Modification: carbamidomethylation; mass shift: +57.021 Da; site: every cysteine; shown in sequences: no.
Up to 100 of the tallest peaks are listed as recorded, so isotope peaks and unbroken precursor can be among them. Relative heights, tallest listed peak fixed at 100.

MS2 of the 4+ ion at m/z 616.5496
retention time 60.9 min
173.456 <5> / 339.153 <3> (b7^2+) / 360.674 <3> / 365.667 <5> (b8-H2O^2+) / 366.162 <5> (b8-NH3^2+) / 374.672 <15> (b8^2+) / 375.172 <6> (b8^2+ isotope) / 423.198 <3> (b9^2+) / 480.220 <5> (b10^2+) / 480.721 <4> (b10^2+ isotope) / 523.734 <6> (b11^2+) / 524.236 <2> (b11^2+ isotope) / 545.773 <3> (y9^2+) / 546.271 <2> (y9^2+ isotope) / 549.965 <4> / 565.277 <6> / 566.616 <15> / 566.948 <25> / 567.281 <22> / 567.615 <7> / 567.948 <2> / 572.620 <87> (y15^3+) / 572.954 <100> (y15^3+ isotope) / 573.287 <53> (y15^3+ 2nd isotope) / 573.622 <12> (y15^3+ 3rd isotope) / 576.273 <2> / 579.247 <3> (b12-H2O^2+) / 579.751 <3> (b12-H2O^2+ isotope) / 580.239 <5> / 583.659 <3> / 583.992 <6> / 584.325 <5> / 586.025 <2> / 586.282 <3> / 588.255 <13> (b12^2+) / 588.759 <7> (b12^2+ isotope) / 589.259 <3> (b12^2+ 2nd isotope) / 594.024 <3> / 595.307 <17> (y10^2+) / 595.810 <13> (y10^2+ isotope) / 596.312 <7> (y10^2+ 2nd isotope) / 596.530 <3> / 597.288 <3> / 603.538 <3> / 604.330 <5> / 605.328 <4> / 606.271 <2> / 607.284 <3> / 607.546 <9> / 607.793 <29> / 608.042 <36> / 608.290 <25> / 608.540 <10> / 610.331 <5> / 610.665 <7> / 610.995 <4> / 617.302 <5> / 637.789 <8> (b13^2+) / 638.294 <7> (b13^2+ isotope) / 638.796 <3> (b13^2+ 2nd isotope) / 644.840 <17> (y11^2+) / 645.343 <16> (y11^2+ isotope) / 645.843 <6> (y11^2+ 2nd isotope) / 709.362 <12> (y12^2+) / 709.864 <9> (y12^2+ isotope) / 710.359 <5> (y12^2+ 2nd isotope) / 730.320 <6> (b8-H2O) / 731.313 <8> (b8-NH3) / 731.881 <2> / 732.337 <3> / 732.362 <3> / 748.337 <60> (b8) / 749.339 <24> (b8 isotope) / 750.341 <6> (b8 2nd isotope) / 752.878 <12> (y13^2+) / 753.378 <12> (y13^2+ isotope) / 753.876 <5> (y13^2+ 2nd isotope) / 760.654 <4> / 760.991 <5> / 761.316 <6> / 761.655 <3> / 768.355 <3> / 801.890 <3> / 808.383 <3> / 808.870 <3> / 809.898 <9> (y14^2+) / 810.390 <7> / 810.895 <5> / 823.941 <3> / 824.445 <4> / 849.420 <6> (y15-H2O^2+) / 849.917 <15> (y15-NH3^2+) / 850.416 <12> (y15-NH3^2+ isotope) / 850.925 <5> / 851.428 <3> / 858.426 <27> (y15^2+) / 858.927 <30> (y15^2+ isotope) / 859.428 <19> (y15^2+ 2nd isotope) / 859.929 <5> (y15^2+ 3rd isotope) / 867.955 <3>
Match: QAHEGGPAPNSEVVRPDGFQSQR, 90%
Mods: none
Chemical formula: C103H159N35O36
Monoisotopic mass: 2462.1687 Da
Error: +0.2 ppm
Bond coverage: 8 of 22
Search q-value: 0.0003
From protein: Thyroxine 5-deiodinase (Dio3, Q91ZI8)
Position in protein: 128-150
Protein's organism: Mus musculus
Neutral mass: 2462.169 Da
Residues whose order the peaks leave open: Q1-P7, R15-R23

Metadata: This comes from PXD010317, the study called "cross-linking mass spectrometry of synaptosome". This sample is of Mus musculus origin. Synaptosomes/microsomes isolated by sucrose-gradient centrifugation, cross-linked with 1 mM DSSO, reduced, alkylated, Lys-C/trypsin digested, SCX fractionated; C18 reversed-phase LC on Orbitrap with CID-MS2-MS3-ETD-MS2 acquisition. Conditions of this sample: run type: fraction series; strain: C57BL/6; material: hippocampus; extract: synaptosome fraction; treatment: DSSO cross-linking; fraction: SCX fraction 17. The proteins had been digested by trypsin. Instrument used: LTQ Orbitrap Elite. Fragmentation used: CID.